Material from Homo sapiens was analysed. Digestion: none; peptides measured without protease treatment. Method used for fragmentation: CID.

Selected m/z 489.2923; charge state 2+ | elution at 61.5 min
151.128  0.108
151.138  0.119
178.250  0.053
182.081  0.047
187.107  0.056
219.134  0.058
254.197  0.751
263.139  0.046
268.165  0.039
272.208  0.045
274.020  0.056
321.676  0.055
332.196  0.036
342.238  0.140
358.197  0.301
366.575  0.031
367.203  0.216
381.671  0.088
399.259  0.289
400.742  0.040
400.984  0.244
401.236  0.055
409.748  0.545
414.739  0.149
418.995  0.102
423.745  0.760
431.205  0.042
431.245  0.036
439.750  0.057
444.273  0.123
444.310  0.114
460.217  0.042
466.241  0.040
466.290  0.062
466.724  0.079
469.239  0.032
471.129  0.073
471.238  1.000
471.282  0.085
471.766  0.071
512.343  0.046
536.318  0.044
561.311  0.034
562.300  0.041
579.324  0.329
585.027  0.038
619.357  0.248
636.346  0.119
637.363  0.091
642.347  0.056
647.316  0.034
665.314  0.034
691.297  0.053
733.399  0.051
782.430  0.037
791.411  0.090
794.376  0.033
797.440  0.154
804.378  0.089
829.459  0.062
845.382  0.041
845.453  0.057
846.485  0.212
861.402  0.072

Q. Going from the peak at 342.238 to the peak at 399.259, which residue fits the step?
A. Difference 57.021, in line with glycine (G) (residue mass 57.021).

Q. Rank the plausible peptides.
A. {"QHSLLGPIL": "near certain"}

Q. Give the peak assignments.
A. {"268.165": "internal-LGP", "342.238": "y3", "358.197": "b7-H2O 2+", "367.203": "b7 2+", "399.259": "y4", "414.739": "b8-H2O 2+", "423.745": "b8 2+", "466.241": "b4", "512.343": "y5", "561.311": "b5-H2O", "562.300": "b5-NH3", "579.324": "b5", "636.346": "b6", "733.399": "b7", "829.459": "b8-NH3", "846.485": "b8"}

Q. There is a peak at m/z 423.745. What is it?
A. The ion b8 2+ gives the peak at m/z 423.745; it corresponds to the first 8 residues (QHSLLGPI), charge 2+.

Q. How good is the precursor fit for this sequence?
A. Calculated m/z 489.2926 implies an error of -0.5 ppm.